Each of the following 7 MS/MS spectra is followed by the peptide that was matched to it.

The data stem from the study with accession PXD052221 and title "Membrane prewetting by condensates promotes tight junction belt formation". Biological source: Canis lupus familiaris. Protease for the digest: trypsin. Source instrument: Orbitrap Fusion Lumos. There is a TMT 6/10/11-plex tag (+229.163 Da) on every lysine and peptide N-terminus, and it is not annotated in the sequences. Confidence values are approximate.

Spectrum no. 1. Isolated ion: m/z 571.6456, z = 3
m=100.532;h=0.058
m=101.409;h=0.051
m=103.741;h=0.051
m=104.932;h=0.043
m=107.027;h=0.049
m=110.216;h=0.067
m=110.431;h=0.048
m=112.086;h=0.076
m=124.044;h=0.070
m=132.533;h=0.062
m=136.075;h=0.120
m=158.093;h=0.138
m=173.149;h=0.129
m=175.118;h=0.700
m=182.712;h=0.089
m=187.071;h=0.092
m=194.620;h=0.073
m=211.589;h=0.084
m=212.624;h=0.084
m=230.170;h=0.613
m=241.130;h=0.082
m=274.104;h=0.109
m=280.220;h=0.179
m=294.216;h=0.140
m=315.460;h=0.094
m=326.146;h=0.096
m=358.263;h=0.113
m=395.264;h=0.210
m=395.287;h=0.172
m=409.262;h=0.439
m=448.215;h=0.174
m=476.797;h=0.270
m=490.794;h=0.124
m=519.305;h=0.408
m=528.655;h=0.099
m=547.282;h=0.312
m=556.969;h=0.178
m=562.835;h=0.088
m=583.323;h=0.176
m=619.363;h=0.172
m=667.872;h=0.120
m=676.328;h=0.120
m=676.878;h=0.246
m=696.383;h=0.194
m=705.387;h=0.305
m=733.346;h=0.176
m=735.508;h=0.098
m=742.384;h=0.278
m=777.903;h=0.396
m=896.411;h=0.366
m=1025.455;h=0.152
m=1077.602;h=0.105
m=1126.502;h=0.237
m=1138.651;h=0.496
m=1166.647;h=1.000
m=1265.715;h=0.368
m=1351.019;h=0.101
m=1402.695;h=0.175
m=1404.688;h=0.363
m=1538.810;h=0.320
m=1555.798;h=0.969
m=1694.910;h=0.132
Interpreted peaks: 175.12 -> y1 +R; 448.22 -> y4 +SGE; 547.28 -> y5 +V; 676.33 -> y6 +E; 733.35 -> y7 +G; 896.41 -> y8 +Y; 1025.46 -> y9 +E; 1126.50 -> y10 +T; 294.22 -> b1++ +K; 409.26 -> b3++ +TE; 490.79 -> b4++ +Y; 519.31 -> b5++ +G; 1166.65 -> b6 +E; 1265.72 -> b7 +V; 676.88 -> b8++ +S; 705.39 -> b9++ +G; 1538.81 -> b10 +E; 158.09 -> y1-NH3; 667.87 -> b8-H2O++; 696.38 -> b9-H2O++; 1138.65 -> a6; 187.07 -> internal-GE; 274.10 -> internal-SGE; 112.09 -> R-NH3 immonium; 136.08 -> Y immonium; 230.17 -> whole tag
Suggested sequence: KTEYGEVSGER (prob. 99%)
Backbone bonds with an ion: 10 of 10

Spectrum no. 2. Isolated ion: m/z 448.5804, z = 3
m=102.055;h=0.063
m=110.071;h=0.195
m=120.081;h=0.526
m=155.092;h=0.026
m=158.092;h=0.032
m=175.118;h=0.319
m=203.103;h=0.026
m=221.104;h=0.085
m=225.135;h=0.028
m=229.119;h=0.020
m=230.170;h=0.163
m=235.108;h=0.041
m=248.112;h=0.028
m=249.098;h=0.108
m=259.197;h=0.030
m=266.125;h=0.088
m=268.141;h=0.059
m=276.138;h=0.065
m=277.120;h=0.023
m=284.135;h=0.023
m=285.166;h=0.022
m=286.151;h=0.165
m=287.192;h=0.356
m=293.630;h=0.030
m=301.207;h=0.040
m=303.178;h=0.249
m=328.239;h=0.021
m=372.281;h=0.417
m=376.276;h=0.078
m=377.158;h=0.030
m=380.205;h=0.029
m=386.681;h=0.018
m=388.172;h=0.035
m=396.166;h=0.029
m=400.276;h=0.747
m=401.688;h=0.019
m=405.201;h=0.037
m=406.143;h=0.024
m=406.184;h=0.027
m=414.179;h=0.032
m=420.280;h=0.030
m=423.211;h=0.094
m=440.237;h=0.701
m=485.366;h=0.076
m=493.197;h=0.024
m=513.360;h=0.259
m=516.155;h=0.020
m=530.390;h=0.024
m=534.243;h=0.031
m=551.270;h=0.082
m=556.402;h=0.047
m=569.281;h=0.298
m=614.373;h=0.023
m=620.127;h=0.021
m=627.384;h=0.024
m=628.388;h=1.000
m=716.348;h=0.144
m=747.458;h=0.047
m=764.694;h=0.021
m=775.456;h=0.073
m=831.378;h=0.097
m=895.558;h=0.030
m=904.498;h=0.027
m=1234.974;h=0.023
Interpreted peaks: 175.12 -> y1 +R; 303.18 -> y2 +Q; 440.24 -> y3 +H; 569.28 -> y4 +E; 716.35 -> y5 +F; 831.38 -> y6 +D; 287.19 -> b1 +G; 400.28 -> b2 +L; 513.36 -> b3 +L; 628.39 -> b4 +D; 775.46 -> b5 +F; 904.50 -> b6 +E; 158.09 -> y1-NH3; 285.17 -> y2-H2O; 286.15 -> y2-NH3; 423.21 -> y3-NH3; 551.27 -> y4-H2O; 276.14 -> y4-H2O++; 259.20 -> a1; 372.28 -> a2; 485.37 -> a3; 747.46 -> a5; 229.12 -> internal-LD; 266.13 -> internal-HQ; 277.12 -> internal-FE; 396.17 -> internal-FEH-H2O; 414.18 -> internal-FEH; 102.06 -> E immonium; 110.07 -> H immonium; 120.08 -> F immonium; 230.17 -> whole tag
Suggested sequence: GLLDFEHQR (prob. 99%)
Backbone bonds with an ion: 8 of 8

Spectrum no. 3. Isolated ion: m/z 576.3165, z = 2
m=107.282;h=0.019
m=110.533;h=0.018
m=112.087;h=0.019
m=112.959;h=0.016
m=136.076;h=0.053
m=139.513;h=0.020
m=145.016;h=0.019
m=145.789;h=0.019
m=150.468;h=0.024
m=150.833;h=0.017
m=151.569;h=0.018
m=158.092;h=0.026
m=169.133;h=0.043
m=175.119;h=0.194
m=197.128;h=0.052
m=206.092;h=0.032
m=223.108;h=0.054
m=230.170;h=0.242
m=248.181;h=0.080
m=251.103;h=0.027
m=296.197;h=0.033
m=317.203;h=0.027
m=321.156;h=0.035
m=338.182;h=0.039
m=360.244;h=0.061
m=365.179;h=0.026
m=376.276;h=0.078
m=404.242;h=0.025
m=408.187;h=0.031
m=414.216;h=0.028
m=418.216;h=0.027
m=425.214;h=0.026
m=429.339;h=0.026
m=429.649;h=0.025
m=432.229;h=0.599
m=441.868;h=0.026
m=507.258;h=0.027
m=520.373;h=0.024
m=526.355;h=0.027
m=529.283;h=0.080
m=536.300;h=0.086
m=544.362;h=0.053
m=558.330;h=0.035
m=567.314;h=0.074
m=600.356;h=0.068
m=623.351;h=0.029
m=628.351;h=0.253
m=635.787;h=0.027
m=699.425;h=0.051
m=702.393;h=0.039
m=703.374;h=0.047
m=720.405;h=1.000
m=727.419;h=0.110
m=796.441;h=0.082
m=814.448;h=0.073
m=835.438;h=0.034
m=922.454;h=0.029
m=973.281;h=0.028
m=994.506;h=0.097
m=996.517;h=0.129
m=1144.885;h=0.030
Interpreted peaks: 175.12 -> y1 +R; 338.18 -> y2 +Y; 425.21 -> y3 +S; 623.35 -> y5 +VV; 720.41 -> y6 +P; 835.44 -> y7 +D; 418.22 -> y7++; 317.20 -> b1 +S; 432.23 -> b2 +D; 529.28 -> b3 +P; 628.35 -> b4 +V; 727.42 -> b5 +V; 814.45 -> b6 +S; 158.09 -> y1-NH3; 321.16 -> y2-NH3; 408.19 -> y3-NH3; 507.26 -> y4-NH3; 702.39 -> y6-H2O; 703.37 -> y6-NH3; 414.22 -> b2-H2O; 796.44 -> b6-H2O; 600.36 -> a4; 699.43 -> a5; 567.31 -> precursor-H2O++; 169.13 -> internal-PV-CO; 197.13 -> internal-PV; 223.11 -> internal-SY-CO; 251.10 -> internal-SY; 296.20 -> internal-PVV; 112.09 -> R-NH3 immonium; 136.08 -> Y immonium; 230.17 -> whole tag
Suggested sequence: SDPVVSYR (prob. 99%)
Backbone bonds with an ion: 7 of 7

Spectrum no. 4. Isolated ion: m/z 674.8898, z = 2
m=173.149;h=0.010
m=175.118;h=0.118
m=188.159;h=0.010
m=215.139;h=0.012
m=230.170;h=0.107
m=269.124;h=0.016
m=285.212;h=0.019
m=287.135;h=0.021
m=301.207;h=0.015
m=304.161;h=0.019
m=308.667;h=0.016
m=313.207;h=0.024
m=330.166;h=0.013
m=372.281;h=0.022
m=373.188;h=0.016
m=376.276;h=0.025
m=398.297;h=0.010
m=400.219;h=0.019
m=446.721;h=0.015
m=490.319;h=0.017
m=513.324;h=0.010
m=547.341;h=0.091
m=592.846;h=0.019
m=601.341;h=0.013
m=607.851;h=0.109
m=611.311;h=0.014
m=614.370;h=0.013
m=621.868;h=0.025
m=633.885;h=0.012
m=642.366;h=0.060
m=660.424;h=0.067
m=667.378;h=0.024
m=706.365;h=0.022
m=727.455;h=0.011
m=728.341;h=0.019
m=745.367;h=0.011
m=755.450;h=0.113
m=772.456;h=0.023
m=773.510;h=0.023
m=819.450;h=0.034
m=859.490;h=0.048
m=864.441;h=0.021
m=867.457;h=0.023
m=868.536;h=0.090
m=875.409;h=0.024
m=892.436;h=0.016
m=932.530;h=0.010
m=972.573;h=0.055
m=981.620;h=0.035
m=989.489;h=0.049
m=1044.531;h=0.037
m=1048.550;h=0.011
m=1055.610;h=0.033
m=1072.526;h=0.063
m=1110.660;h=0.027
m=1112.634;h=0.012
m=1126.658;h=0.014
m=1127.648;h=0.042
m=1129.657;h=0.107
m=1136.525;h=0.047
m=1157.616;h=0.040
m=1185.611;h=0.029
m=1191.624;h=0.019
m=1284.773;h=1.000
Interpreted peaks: 175.12 -> y1 +R; 304.16 -> y2 +E; 772.46 -> y6; 859.49 -> y7 +S; 972.57 -> y8 +L; 706.37 -> b4; 819.45 -> b5 +L; 932.53 -> b6 +I; 287.14 -> y2-NH3; 400.22 -> y3-NH3; 313.21 -> y5-H2O++; 513.32 -> b3-CH4SO; 642.37 -> b4-CH4SO; 755.45 -> b5-CH4SO; 868.54 -> b6-CH4SO; 981.62 -> b7-CH4SO; 1110.66 -> b8-CH4SO; 230.17 -> whole tag
Suggested sequence: M[Oxidation]LSELILER (prob. 90%)
Backbone bonds with an ion: 8 of 8

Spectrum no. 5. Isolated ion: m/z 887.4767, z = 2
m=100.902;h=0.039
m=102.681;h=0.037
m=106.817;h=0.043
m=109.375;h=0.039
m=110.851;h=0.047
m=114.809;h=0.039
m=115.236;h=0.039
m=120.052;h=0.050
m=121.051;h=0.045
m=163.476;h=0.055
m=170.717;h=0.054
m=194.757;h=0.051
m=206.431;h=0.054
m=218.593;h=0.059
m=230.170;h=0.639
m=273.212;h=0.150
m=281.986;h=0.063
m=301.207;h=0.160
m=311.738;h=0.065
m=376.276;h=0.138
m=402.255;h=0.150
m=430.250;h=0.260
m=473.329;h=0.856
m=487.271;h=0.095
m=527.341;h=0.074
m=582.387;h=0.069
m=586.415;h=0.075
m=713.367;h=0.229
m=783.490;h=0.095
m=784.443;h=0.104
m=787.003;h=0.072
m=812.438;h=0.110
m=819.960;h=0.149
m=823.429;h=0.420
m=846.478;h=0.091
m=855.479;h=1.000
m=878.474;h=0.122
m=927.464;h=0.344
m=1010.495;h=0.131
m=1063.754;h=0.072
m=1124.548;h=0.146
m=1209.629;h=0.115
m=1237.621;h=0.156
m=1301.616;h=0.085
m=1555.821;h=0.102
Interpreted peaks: 376.28 -> y1 +K; 473.33 -> y2 +P; 586.42 -> y3 +L; 301.21 -> b1 +A; 430.25 -> b2 +E; 487.27 -> b3 +G; 713.37 -> b5 +PE; 812.44 -> b6 +V; 927.46 -> b7 +D; 1301.62 -> b10 +M[Oxidation]NL; 783.49 -> y5-CH4SO; 1010.50 -> b8-CH4SO; 1124.55 -> b9-CH4SO; 1237.62 -> b10-CH4SO; 273.21 -> a1; 402.26 -> a2; 784.44 -> a6; 855.48 -> precursor-CH4SO++; 878.47 -> precursor-H2O++; 230.17 -> whole tag
Suggested sequence: AEGPEVDM[Oxidation]NLPK (prob. 99%)
Backbone bonds with an ion: 9 of 11

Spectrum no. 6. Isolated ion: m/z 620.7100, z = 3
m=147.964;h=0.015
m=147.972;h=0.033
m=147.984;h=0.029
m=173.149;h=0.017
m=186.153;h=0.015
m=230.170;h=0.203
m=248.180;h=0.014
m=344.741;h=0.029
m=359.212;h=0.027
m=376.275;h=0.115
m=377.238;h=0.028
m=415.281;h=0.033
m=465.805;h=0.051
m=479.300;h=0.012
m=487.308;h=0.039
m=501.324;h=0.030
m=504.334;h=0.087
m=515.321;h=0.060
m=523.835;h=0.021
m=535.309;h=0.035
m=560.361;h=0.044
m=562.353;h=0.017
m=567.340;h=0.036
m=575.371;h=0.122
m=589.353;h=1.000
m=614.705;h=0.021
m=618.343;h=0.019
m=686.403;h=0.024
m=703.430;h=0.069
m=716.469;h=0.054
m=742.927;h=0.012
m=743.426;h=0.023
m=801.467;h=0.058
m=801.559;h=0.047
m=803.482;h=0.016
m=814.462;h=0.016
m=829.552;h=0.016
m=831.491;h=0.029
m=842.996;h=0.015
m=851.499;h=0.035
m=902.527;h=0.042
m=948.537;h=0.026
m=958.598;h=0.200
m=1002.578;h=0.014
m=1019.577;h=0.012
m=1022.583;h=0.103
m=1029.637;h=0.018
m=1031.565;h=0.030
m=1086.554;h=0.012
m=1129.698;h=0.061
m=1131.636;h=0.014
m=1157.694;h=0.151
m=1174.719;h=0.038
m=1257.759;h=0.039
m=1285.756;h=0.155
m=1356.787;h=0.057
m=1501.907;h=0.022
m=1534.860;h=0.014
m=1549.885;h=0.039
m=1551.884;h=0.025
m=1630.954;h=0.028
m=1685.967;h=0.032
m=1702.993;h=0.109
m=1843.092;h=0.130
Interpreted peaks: 376.28 -> y1 +K; 504.33 -> y2 +Q; 575.37 -> y3 +A; 703.43 -> y4 +Q; 831.49 -> y5 +Q; 902.53 -> y6 +A; 1031.57 -> y7 +E; 1501.91 -> y9 +KI; 359.21 -> b1 +E; 716.47 -> b2 +K; 829.55 -> b3 +I; 415.28 -> b3++; 958.60 -> b4 +E; 1029.64 -> b5 +A; 515.32 -> b5++; 1157.69 -> b6 +Q; 1285.76 -> b7 +Q; 1356.79 -> b8 +A; 742.93 -> b9++ +Q; 487.31 -> y2-NH3; 686.40 -> y4-NH3; 814.46 -> y5-NH3; 801.56 -> a3; 1129.70 -> a6; 1257.76 -> a7; 614.71 -> precursor-H2O+++; 230.17 -> whole tag
Suggested sequence: EKIEAQQAQK (prob. 99%)
Backbone bonds with an ion: 9 of 9

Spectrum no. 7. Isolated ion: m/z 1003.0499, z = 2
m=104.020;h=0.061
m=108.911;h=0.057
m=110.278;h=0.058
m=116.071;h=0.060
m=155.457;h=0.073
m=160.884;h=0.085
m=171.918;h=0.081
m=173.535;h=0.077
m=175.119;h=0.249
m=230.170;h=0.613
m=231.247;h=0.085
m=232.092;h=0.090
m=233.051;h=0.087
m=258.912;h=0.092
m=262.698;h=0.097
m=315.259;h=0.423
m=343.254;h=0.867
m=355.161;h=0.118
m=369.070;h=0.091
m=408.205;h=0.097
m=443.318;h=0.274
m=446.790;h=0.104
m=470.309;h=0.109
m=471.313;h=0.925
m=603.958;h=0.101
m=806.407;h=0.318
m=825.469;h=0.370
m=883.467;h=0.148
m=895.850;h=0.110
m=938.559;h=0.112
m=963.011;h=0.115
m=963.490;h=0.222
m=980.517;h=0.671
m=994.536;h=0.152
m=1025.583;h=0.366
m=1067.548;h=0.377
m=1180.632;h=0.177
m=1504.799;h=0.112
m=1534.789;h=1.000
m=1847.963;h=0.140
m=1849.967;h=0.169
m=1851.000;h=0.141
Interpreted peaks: 175.12 -> y1 +R; 883.47 -> y8; 980.52 -> y9 +P; 1067.55 -> y10 +S; 1180.63 -> y11 +I; 1534.79 -> y14 +PQE; 343.25 -> b1 +L; 471.31 -> b2 +Q; 825.47 -> b5 +PQE; 938.56 -> b6 +I; 1025.58 -> b7 +S; 963.49 -> y9-NH3; 315.26 -> a1; 443.32 -> a2; 994.54 -> precursor-NH3++; 355.16 -> internal-PQE; 230.17 -> whole tag
Suggested sequence: LQPQEISPPPTANLDR (prob. 90%)
Backbone bonds with an ion: 7 of 15